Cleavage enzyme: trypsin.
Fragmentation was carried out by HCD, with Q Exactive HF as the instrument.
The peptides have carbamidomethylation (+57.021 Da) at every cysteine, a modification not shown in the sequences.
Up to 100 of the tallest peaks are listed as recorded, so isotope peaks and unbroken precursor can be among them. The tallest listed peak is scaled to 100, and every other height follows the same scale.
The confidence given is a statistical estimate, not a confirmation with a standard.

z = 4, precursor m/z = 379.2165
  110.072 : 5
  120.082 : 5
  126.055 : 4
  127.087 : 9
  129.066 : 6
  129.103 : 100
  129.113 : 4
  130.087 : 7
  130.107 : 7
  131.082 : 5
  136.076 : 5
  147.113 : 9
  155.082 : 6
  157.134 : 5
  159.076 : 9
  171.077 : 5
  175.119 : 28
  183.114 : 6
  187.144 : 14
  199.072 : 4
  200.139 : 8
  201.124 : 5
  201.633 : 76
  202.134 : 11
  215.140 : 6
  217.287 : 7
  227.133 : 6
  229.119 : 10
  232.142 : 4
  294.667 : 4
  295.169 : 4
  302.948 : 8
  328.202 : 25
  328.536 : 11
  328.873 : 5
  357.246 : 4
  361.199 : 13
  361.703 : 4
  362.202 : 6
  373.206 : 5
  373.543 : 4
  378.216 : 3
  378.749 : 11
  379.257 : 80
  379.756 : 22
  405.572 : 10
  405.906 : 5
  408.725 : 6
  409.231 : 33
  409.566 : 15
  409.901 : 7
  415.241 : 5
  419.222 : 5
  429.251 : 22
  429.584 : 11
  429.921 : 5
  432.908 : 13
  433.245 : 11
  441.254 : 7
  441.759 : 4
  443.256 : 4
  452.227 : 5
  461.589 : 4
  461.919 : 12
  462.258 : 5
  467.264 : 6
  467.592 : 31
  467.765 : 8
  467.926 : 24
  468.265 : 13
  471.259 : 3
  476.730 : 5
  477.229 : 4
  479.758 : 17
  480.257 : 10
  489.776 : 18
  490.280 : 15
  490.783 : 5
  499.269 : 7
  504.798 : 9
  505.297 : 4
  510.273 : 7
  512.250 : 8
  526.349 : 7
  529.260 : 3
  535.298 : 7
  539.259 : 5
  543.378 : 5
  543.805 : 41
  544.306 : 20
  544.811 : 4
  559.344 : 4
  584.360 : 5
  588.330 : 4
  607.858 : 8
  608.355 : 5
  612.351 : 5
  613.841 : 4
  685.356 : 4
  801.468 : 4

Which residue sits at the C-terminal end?
Arginine, symbol R.

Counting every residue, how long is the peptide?
It has 13 residues.

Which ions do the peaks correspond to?
y3^2 = 201.633; y9^2 = 543.805; y12^3 = 467.592; y1 = 175.119; y12^3 isotope = 467.926; y11^3 = 429.251; y9^2 isotope = 544.306; y8^2 = 479.758; y12^3 2nd isotope = 468.265; y11^3 isotope = 429.584; y3^2 isotope = 202.134; y10^3 = 405.572; b2 = 229.119; y8^2 isotope = 480.257; y10^2 = 607.858; y9-NH3^2 = 535.298; y4-H2O = 499.269; y11^3 2nd isotope = 429.921; y10^2 isotope = 608.355; y7^2 = 415.241; y10^3 isotope = 405.906; a2 = 201.124; y5 = 588.330; y5^2 = 294.667; y9^2 2nd isotope = 544.811; imm(R) = 129.113

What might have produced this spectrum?
IDAKKEQLADARR
Match probability: 99%

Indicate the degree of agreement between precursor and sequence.
The theoretical m/z is 379.2166, which gives an error of -0.2 ppm.

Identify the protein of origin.
DNA topoisomerase 1 (TOP1, P11387), residues 651 to 663.